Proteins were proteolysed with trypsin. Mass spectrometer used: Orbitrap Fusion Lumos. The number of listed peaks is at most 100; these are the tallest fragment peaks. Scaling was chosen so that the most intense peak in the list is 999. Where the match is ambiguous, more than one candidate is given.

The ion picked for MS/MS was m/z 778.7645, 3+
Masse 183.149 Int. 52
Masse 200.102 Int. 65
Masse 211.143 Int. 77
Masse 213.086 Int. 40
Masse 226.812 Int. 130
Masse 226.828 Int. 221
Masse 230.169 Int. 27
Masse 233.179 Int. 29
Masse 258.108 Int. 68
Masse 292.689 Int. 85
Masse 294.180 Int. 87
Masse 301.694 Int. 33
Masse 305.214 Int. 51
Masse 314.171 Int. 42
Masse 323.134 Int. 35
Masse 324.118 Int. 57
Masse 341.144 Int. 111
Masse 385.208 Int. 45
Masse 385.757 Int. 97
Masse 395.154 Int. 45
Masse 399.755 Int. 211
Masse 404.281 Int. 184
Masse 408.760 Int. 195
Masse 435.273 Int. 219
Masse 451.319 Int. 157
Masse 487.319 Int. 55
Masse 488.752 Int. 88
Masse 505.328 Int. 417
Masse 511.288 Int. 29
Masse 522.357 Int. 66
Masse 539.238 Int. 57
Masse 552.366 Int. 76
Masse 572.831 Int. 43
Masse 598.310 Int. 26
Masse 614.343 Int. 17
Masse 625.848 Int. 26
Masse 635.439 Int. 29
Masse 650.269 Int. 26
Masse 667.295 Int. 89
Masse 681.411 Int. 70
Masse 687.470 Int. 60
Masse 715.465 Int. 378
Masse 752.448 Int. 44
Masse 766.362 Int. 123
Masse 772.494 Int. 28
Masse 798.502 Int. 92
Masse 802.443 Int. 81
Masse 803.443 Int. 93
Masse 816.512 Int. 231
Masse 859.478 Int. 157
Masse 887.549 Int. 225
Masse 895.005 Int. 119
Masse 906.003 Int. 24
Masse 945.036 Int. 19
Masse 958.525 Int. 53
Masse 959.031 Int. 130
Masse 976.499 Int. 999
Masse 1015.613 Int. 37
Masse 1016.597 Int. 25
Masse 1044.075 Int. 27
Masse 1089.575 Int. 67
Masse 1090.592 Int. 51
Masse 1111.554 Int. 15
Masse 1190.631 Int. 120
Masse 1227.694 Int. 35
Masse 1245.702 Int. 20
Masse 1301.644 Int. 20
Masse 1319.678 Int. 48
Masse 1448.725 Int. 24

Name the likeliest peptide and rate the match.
{"[TMTpro]-VTPLTAQETLPLVQC[Carbamidomethyl]FGR": "confident"}

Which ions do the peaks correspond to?
539.238 (y4), 667.295 (y5 +Q), 766.362 (y6 +V), 976.499 (y8 +PL), 488.752 (y8++), 1089.575 (y9 +L), 1190.631 (y10 +T), 1319.678 (y11 +E), 404.281 (b1 +[TMTpro]-V), 505.328 (b2 +T), 715.465 (b4 +PL), 816.512 (b5 +T), 887.549 (b6 +A), 1015.613 (b7 +Q), 1245.702 (b9 +ET), 650.269 (y5-NH3), 487.319 (b2-H2O), 798.502 (b5-H2O), 1227.694 (b9-H2O), 687.470 (a4), 183.149 (int PL-CO), 200.102 (int AQ), 211.143 (int PL), 258.108 (int QE), 511.288 (int PLTAQ), 305.214 (cleaved tag)

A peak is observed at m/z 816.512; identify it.
Peak at m/z 816.512, assigned b5: the first 5 residues (VTPLT), charge 1+.

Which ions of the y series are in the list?
y4, y5, y6, y8, y9, y10 and y11.

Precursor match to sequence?
Against the calculated m/z of 778.7652, the error is -0.9 ppm.